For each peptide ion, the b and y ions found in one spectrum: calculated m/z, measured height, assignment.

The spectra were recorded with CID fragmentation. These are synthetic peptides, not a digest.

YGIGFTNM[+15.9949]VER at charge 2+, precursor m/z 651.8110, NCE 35
221.092 7 b2
304.162 6 y2
334.176 6 b3
383.182 1 y6(2+)
391.198 5 b4
403.230 7 y3
456.716 7 y7(2+)
485.227 4 y8(2+)
538.266 11 b5
541.769 41 y9(2+)
550.265 7 y4
570.279 8 y10(2+)
639.314 4 b6
664.308 22 y5
753.357 2 b7
765.356 70 y6
900.392 2 b8
912.424 34 y7
969.446 100 y8
999.460 3 b9
1082.530 4 y9
1128.503 7 b10
1139.551 3 y10

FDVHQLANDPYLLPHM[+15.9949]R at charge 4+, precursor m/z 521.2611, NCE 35
161.581 1 y2(2+)
175.119 1 y1
186.094 1 y4(3+)
230.110 7 y3(2+)
250.119 1 b4(2+)
261.483 16 y6(3+)
263.103 12 b2
278.637 19 y4(2+)
314.148 2 b5(2+)
322.154 3 y2
335.179 7 y5(2+)
348.188 2 y8(3+)
362.171 3 b3
370.690 7 b6(2+)
391.721 6 y6(2+)
406.208 13 b7(2+)
424.545 8 y10(3+)
448.224 4 y11(3+)
459.213 18 y3
463.230 16 b8(2+)
485.919 3 y12(3+)
499.230 10 b4
528.605 1 y13(3+)
556.266 93 y4
569.270 7 b10(2+)
574.291 10 y14(3+)
579.292 20 y9(2+)
587.630 1 b15(3+)
627.289 7 b5
636.314 100 y10(2+)
636.642 100 b16(3+)
650.801 22 b11(2+)
669.350 27 y5
671.832 18 y11(2+)
707.344 23 b12(2+)
728.374 5 y12(2+)
740.373 14 b6
763.886 2 b13(2+)
782.434 15 y6
792.404 7 y13(2+)
811.410 20 b7
812.412 9 b14(2+)
880.941 1 b15(2+)
910.467 1 y15(2+)
925.453 4 b8
945.497 2 y7
954.459 1 b16(2+)
1040.480 9 b9
1042.550 3 y8
1137.532 1 b10
1157.577 1 y9
1271.620 1 y10
1300.596 1 b11
1342.657 1 y11
1413.680 1 b12

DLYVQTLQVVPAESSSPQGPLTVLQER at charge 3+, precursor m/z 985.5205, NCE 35
304.162 1 y2
373.214 1 y6(2+)
392.182 1 b3
429.756 1 y7(2+)
432.220 1 y3
478.282 1 y8(2+)
491.250 2 b4
545.304 3 y4
619.309 13 b5
619.349 13 y11(2+)
644.373 2 y5
662.865 4 y12(2+)
706.381 2 y13(2+)
720.356 3 b6
745.420 3 y6
749.897 5 y14(2+)
814.418 3 y15(2+)
833.440 7 b7
849.936 3 y16(2+)
858.504 3 y7
898.463 100 y17(2+)
947.997 45 y18(2+)
955.557 7 y8
961.499 7 b8
997.531 1 y19(2+)
1012.579 6 y9
1060.567 22 b9
1061.561 24 y20(2+)
1118.103 4 y21(2+)
1140.637 1 y10
1159.636 27 b10
1168.626 12 y22(2+)
1232.656 6 y23(2+)
1237.690 11 y11
1256.688 1 b11
1324.722 2 y12
1363.722 2 y25(2+)
1411.754 1 y13
1420.264 1 y26(2+)
1498.786 1 y14
1543.800 1 b14
1630.832 1 b15
1717.864 2 b16
1795.918 1 y17
1814.917 1 b17
1942.976 1 b18

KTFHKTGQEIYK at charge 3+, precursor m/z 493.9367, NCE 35
147.113 2 y1
155.592 1 y2(2+)
189.113 1 b3(2+)
212.134 2 y3(2+)
230.150 2 b2
257.642 1 b4(2+)
310.176 6 y2
321.690 19 b5(2+)
369.195 1 y6(2+)
372.214 3 b6(2+)
377.218 1 b3
400.724 1 b7(2+)
419.719 4 y7(2+)
423.260 6 y3
464.754 1 b8(2+)
483.766 17 y8(2+)
514.277 19 b4
529.275 5 b9(2+)
552.296 20 y9(2+)
552.303 20 y4
585.817 9 b10(2+)
625.830 37 y10(2+)
642.372 4 b5
667.349 61 b11(2+)
676.354 100 y11(2+)
680.361 2 y5
737.383 19 y6
743.420 1 b6
800.441 1 b7
838.430 26 y7
928.500 1 b8
966.525 6 y8
1103.584 1 y9
1170.627 1 b10

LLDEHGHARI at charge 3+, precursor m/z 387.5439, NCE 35
132.102 1 y1
180.124 1 y3(2+)
227.175 7 b2
248.653 1 y4(2+)
277.164 1 y5(2+)
288.203 1 y2
333.166 1 b6(2+)
342.202 1 b3
345.693 5 y6(2+)
359.240 1 y3
401.696 3 b7(2+)
410.215 4 y7(2+)
437.214 1 b8(2+)
467.728 100 y8(2+)
471.245 1 b4
496.299 1 y4
515.265 1 b9(2+)
524.270 24 y9(2+)
553.320 1 y5
608.304 1 b5
665.325 1 b6
690.379 1 y6
802.384 1 b7
819.422 1 y7

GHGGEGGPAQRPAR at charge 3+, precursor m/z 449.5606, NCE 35
172.108 1 y3(2+)
175.119 1 y1
195.088 6 b2
246.156 1 y2
248.101 1 b6(2+)
250.159 1 y4(2+)
252.109 1 b3
309.131 1 b4
314.188 1 y5(2+)
325.138 1 b8(2+)
343.209 1 y3
360.657 1 b9(2+)
398.233 1 y7(2+)
424.686 1 b10(2+)
426.744 2 y8(2+)
438.173 100 b5
455.254 2 y9(2+)
495.195 1 b6
519.776 2 y10(2+)
548.286 4 y11(2+)
552.216 1 b7
576.797 41 y12(2+)
586.781 1 b13(2+)
698.406 1 y6

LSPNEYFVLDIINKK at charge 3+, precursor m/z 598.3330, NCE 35
201.123 3 b2
275.208 1 y2
298.176 1 b3
308.213 1 y5(2+)
365.727 1 y6(2+)
389.251 1 y3
412.219 1 b4
422.269 1 y7(2+)
502.335 1 y4
541.262 1 b5
545.337 1 y9(2+)
615.419 1 y5
626.869 1 y10(2+)
691.390 1 y11(2+)
704.325 1 b6
730.446 1 y6
748.411 2 y12(2+)
796.938 100 y13(2+)
823.943 1 b14(2+)
840.454 7 y14(2+)
843.530 1 y7
851.393 1 b7
942.598 1 y8
950.462 1 b8
1063.546 1 b9
1089.667 1 y9
1178.573 1 b10

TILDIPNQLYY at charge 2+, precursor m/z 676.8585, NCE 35
182.081 1 y1
215.139 1 b2
328.223 1 b3
345.145 7 y2
443.250 11 b4
458.229 1 y3
556.334 50 b5
586.287 24 y4
653.387 3 b6
700.330 1 y5
767.430 1 b7
797.383 100 y6
895.488 3 b8
910.467 3 y7
1008.572 16 b9
1025.494 3 y8
1138.578 1 y9
1171.636 14 b10

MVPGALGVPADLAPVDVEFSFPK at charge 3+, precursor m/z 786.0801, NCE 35
231.116 1 b2
244.166 15 y2
313.171 1 y5(2+)
328.169 2 b3
385.190 3 b4
391.234 39 y3
427.226 2 y7(2+)
456.228 13 b5
478.266 5 y4
534.274 1 y9(2+)
569.312 16 b6
582.800 100 y10(2+)
618.319 12 y11(2+)
625.334 17 y5
626.333 16 b7
674.861 5 y12(2+)
725.401 76 b8
732.374 15 y13(2+)
754.377 51 y6
767.893 18 y14(2+)
816.419 80 y15(2+)
822.454 5 b9
853.445 10 y7
865.954 5 y16(2+)
893.491 17 b10
894.464 9 y17(2+)
968.472 13 y8
1008.518 20 b11
1015.036 8 y20(2+)
1063.562 14 y21(2+)
1067.541 10 y9
1121.602 20 b12
1164.594 63 y10
1192.639 56 b13
1235.631 7 y11
1289.692 1 b14
1388.761 1 b15
1463.742 1 y13
1602.856 1 b17
1731.899 1 b18

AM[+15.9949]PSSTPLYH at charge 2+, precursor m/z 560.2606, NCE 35
156.077 1 y1
219.080 14 b2
315.666 1 y5(2+)
316.133 1 b3
319.140 1 y2
359.182 1 y6(2+)
402.698 1 y7(2+)
403.165 1 b4
432.224 1 y3
451.224 41 y8(2+)
490.197 1 b5
524.742 2 y9(2+)
529.277 7 y4
591.244 1 b6
630.325 2 y5
688.297 1 b7
717.357 3 y6
801.381 1 b8
804.389 1 y7
901.441 100 y8
964.444 2 b9

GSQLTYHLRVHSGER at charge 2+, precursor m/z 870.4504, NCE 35
273.119 2 b3
304.162 3 y2
361.183 3 y3
386.203 7 b4
394.190 3 b7(2+)
448.215 25 y4
477.267 1 y8(2+)
487.251 7 b5
578.317 2 b10(2+)
585.274 47 y5
627.329 17 y10(2+)
646.847 17 b11(2+)
650.314 15 b6
677.852 12 y11(2+)
684.342 52 y6
690.363 8 b12(2+)
734.394 15 y12(2+)
783.395 39 b14(2+)
787.373 28 b7
798.424 20 y13(2+)
840.443 100 y7
841.940 16 y14(2+)
900.457 30 b8
953.528 12 y8
1056.558 50 b9
1090.586 7 y9
1155.627 26 b10
1253.650 1 y10
1292.686 29 b11
1354.698 1 y11
1379.718 9 b12
1436.739 4 b13
1467.781 1 y12
1565.782 72 b14

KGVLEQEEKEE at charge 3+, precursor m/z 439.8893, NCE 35
148.060 10 y1
186.124 2 b2
199.642 1 b4(2+)
203.103 1 y3(2+)
264.163 14 b5(2+)
267.624 4 y4(2+)
277.103 4 y2
285.192 16 b3
328.192 82 b6(2+)
332.145 13 y5(2+)
392.714 82 b7(2+)
396.175 59 y6(2+)
398.276 76 b4
405.198 30 y3
457.235 16 b8(2+)
460.696 7 y7(2+)
517.238 5 y8(2+)
521.282 12 b9(2+)
527.319 85 b5
534.241 100 y4
585.804 80 b10(2+)
595.283 4 y10(2+)
655.377 29 b6
663.283 90 y5
784.420 5 b7
791.342 4 y6
913.463 2 b8
920.384 1 y7
1033.468 1 y8
1041.557 1 b9

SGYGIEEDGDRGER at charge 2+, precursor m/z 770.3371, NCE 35
304.162 3 y2
308.124 4 b3
361.183 37 y3
365.146 15 b4
402.683 6 y7(2+)
467.205 13 y8(2+)
478.230 18 b5
517.284 91 y4
531.726 4 y9(2+)
588.268 5 y10(2+)
590.249 4 b11(2+)
607.272 13 b6
616.779 15 y11(2+)
618.760 1 b12(2+)
632.311 3 y5
683.281 1 b13(2+)
689.333 100 y6
698.310 25 y12(2+)
726.821 5 y13(2+)
736.315 7 b7
804.359 12 y7
851.342 46 b8
908.363 1 b9
933.402 8 y8
1023.390 39 b10
1062.445 3 y9
1175.529 1 y10
1179.491 12 b11
1232.550 1 y11
1236.513 3 b12
1365.555 33 b13
1395.614 1 y12
1452.635 1 y13

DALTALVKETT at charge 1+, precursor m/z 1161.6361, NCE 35
350.156 1 y3
401.203 2 b4
472.240 6 b5
478.251 19 y4
577.319 11 y5
585.324 29 b6
684.393 36 b7
690.403 5 y6
761.440 4 y7
812.488 4 b8
862.488 4 y8
941.530 100 b9
975.572 3 y9
1042.578 75 b10
1046.609 12 y10